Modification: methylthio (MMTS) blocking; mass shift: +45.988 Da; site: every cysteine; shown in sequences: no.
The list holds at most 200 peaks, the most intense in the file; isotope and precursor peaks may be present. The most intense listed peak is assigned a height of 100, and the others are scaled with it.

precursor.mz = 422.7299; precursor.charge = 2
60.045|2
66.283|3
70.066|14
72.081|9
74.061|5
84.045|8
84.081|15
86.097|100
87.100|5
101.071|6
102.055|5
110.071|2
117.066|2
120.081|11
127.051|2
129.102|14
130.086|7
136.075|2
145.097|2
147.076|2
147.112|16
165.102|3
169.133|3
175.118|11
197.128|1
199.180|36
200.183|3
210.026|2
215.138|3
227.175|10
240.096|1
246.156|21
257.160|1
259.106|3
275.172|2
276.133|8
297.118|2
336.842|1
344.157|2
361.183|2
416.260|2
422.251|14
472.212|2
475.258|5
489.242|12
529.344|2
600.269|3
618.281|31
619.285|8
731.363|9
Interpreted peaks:
  175.12 y_1
  246.16 y_2
  361.18 y_3
  489.24 y_4
  618.28 y_5
  731.36 y_6
  227.18 b_2
  344.16 y_3-NH3
  472.21 y_4-NH3
  600.27 y_5-H2O
  199.18 a_2
  84.05 imm E-H2O
  86.10 imm L/I
  101.07 imm Q
  102.06 imm E
  87.10 imm L/I+i
  200.18 a_2+i
  619.29 y_5+i
Candidate: LLEQDAR
Confidence in the match: very high, 99%
Molecular formula: C35H61N11O13
Calculated mass: 843.4450 Da
Precursor mass error: +0.3 ppm
Share of listed intensity explained: 63%
Bonds covered: 6 of 6
Order not fixed by the main ion series: none

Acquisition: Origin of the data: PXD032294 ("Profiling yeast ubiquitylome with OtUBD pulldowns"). Material from Saccharomyces cerevisiae was analysed. Conditions of this sample: material: whole cell lysate, affinity pulldown eluate; medium: YPD; time: mid-exponential phase. The proteins were cleaved with trypsin. Tandem mass spectra were obtained on Q Exactive.